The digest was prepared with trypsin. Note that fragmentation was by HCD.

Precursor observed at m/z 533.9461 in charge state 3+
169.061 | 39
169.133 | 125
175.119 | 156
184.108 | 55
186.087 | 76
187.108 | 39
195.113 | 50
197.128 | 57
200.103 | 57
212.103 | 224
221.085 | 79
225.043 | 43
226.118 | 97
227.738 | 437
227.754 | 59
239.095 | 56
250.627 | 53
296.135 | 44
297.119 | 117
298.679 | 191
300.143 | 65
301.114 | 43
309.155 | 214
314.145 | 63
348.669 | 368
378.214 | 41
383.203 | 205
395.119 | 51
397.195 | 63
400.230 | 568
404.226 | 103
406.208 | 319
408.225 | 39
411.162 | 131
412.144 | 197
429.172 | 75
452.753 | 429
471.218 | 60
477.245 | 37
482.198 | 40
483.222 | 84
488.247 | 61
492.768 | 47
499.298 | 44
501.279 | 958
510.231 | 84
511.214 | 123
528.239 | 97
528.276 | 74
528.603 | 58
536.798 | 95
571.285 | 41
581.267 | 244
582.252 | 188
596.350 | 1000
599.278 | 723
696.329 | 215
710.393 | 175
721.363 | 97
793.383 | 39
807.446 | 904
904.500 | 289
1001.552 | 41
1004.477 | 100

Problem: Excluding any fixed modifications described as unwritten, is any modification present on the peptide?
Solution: None to report.

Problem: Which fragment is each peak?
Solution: y5 (596.350); y9^2 (501.279); y7 (807.446); b6 (599.278); y3 (400.230); y8^2 (452.753); int. PPPN (406.208); y8 (904.500); b6-H2O (581.267); int. PN (212.103); b7 (696.329); int. PPN (309.155); y3-NH3 (383.203); b4-NH3 (412.144); y5^2 (298.679); b6-NH3 (582.252); y6 (710.393); y1 (175.119); b4-H2O (411.162); int. PV-CO (169.133); b5-NH3 (511.214); b3-NH3 (297.119); y7^2 (404.226); b10 (1004.477); int. PQ (226.118); b5 (528.239); y10^2 (536.798); b5-H2O (510.231); b2 (186.087); b4 (429.172); b3 (314.145); int. PV (197.128); int. PN-CO (184.108); int. PP (195.113); y9-NH3^2 (492.768); b3-H2O (296.135); y4 (499.298); int. GQD (301.114); y9 (1001.552); a6 (571.285); b2-NH3 (169.061); int. PNPV (408.225); b8 (793.383)

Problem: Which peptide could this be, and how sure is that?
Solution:
1. QGQDVAPPPNPVPQR | 0.99

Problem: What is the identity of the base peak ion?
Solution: For m/z 596.350, the assignment is y5: the last 5 residues (PVPQR), charge 1+.

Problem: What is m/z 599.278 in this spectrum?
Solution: Peak at m/z 599.278, assigned b6: the first 6 residues (QGQDVA), charge 1+.

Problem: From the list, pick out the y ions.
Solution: y1, y3, y4, y5, y6, y7, y8, y9 and y10.